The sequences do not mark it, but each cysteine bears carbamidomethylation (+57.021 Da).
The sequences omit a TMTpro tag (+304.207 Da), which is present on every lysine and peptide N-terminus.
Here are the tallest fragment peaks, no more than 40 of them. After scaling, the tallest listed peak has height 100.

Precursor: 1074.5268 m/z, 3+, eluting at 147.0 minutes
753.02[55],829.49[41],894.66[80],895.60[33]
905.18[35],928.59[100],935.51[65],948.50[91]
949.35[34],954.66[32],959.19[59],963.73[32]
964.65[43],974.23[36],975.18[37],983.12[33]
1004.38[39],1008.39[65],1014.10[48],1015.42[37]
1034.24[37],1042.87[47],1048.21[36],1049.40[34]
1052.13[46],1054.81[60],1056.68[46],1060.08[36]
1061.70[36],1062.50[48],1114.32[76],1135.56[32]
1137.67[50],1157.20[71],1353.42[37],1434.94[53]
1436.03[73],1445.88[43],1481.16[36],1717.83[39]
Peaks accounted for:
ion	m/z
y8	974.23
y9	1061.70
y13++	753.02
y15++	894.66
y16++	959.19
y17++	1015.42
y19++	1137.67
b6	948.50
b10	1434.94
b12	1717.83
b23++	1481.16
b6 iso1	949.35
Suggested sequence: ALSGWEPFIEPWPCSVSWQQQAASR
Confidence: very likely
Alternative assignments: none close
Molecular formula: C141[13C]7H214N36[15N]2O41S
Precursor mass error: -4.3 ppm
Explained intensity: 31%
Bonds covered: 8 of 24
Protein match: Intermembrane lipid transfer protein VPS13D (VPS13D, Q5THJ4)
Measured neutral mass: 3220.559 Da

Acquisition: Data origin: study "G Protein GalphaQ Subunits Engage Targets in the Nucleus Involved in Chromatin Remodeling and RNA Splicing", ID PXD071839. Sample origin: Homo sapiens. Sample conditions: strain: HEK293A; material: cells; extract: streptavidin pulldown of biotinylated proteins; multiplexed conditions: Galphaq(Q209L)-TurboID, Galphaq(wild type)-TurboID, TurboID-CaaX control. The proteins had been digested by trypsin. Measured on Orbitrap Fusion (CID). Low-resolution MS/MS; allow 0.5 m/z on fragment masses.